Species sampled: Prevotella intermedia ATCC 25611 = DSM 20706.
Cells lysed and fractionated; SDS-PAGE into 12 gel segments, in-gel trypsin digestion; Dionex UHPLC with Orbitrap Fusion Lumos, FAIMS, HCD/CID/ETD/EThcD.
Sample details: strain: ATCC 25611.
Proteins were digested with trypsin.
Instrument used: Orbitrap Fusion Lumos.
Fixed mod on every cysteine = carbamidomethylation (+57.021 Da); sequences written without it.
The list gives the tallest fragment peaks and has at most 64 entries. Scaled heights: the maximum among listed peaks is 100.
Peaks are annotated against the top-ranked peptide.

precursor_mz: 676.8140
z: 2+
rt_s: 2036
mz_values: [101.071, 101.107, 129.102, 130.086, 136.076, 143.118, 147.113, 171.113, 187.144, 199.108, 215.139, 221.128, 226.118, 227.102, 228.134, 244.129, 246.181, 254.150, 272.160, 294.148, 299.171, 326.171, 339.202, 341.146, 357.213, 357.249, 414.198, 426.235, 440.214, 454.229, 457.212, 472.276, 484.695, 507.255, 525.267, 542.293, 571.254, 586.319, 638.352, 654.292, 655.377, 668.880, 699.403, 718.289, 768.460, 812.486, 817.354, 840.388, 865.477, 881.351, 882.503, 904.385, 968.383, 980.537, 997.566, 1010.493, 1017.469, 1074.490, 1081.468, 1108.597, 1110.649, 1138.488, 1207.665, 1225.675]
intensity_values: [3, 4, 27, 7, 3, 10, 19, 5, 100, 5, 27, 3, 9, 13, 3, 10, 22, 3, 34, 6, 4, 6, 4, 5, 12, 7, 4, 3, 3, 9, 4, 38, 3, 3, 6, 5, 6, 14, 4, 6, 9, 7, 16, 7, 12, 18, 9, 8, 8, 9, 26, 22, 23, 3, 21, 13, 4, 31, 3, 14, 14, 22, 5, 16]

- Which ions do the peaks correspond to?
  101.107 -> K immonium, 129.102 -> y1-H2O, 130.086 -> y1-NH3, 136.076 -> Y immonium, 143.118 -> LG-CO internal, 147.113 -> y1, 171.113 -> LG internal, 187.144 -> a2, 215.139 -> b2, 254.150 -> b3-H2O, 272.160 -> b3, 294.148 -> y2, 457.212 -> y3, 472.276 -> b5, 484.695 -> y7^2, 507.255 -> y4-CH4SO, 571.254 -> y4, 654.292 -> y5-CH4SO, 718.289 -> y5, 817.354 -> y6-CH4SO, 881.351 -> y6, 904.385 -> y7-CH4SO, 968.383 -> y7, 1017.469 -> y8-CH4SO, 1074.490 -> y9-CH4SO, 1081.468 -> y8, 1138.488 -> y9

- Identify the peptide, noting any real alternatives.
  1. TLGLSYM[Oxidation]NYM[Oxidation]K | 99%
Likely also present: KDINALLNPEVK (2+), giving 244.129 -> b2, 246.181 -> y2, 357.213 -> b3, 542.293 -> b5, 586.319 -> y5, 655.377 -> b6, 699.403 -> y6, 768.460 -> b7, 812.486 -> y7, 882.503 -> b8, 997.566 -> y9, 1108.597 -> b10, 1110.649 -> y10, 1207.665 -> b11, 1225.675 -> y11